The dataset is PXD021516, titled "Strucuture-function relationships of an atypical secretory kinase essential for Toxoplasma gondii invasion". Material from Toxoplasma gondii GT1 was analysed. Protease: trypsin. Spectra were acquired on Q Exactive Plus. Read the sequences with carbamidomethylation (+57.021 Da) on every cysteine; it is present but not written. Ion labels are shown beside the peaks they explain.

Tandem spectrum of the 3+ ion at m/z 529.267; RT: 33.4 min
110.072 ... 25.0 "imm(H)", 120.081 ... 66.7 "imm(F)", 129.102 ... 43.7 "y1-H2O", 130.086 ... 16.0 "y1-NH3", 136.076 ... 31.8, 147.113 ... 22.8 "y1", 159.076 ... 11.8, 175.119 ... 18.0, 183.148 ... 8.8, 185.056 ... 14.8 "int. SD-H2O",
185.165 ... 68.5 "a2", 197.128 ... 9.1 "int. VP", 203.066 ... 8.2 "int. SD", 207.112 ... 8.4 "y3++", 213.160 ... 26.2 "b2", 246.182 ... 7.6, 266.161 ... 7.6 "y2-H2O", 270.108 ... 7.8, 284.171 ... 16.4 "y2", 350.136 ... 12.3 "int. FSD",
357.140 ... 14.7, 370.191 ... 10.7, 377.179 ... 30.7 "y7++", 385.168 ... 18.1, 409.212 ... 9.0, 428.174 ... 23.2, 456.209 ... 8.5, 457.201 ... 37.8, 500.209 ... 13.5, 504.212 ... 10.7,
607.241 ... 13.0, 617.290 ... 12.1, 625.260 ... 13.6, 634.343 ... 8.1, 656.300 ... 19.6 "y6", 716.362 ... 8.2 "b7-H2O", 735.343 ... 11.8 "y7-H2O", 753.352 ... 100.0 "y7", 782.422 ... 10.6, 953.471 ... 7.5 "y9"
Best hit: VIFSDATVPGEGEHK [0.99]
Chemical formula: C70H108N18O24 | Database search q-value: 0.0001 | Source protein: Putative 5'-3' exoribonuclease (TGGT1_305780, S7UGZ8) | Position in protein: 213-227 | Observed mass: 1584.779 Da | Order taken from the database: V1-I2, F3-A6, T7-V8, G10-G12